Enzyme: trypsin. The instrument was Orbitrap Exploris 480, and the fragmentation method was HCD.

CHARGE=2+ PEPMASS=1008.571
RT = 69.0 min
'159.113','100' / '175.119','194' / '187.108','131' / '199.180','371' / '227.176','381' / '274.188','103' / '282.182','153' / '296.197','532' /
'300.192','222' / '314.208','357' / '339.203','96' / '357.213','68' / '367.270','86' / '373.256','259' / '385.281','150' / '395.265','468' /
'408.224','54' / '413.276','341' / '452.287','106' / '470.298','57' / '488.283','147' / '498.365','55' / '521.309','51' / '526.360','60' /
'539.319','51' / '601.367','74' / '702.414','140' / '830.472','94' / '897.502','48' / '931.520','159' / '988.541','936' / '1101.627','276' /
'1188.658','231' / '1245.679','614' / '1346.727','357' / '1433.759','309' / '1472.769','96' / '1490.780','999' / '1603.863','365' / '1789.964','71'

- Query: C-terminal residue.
  Arginine (R).

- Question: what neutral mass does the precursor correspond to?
  2015.127 Da [(m/z − 1.00728) × 2].

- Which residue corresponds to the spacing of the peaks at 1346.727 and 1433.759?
  gap=87.032; residue=serine (S); residue mass=87.032

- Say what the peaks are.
  - y1, 175.119
- y2, 274.188
- y3, 373.256
- y4, 488.283
- y5, 601.367
- y6, 702.414
- y7, 830.472
- y8, 931.520
- y9, 988.541
- y10, 1101.627
- y11, 1188.658
- y12, 1245.679
- y13, 1346.727
- y14, 1433.759
- y15, 1490.780
- y16, 1603.863
- y18, 1789.964
- b2, 227.176
- b3, 314.208
- b4, 413.276
- b5, 526.360
- y15-H2O, 1472.769
- b3-H2O, 296.197
- b4-H2O, 395.265
- b10-H2O, 897.502
- a2, 199.180
- a4, 385.281
- a5, 498.365
- SV-CO internal, 159.113
- SV internal, 187.108
- ISV-H2O internal, 282.182
- ISV internal, 300.192
- SVLG internal, 357.213

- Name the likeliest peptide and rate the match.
  IISVLGSTGSIGTQTLDVVR, probability 0.99

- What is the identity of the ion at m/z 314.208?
  Peak m/z 314.208 -> b3: the first 3 residues (IIS), charge 1+.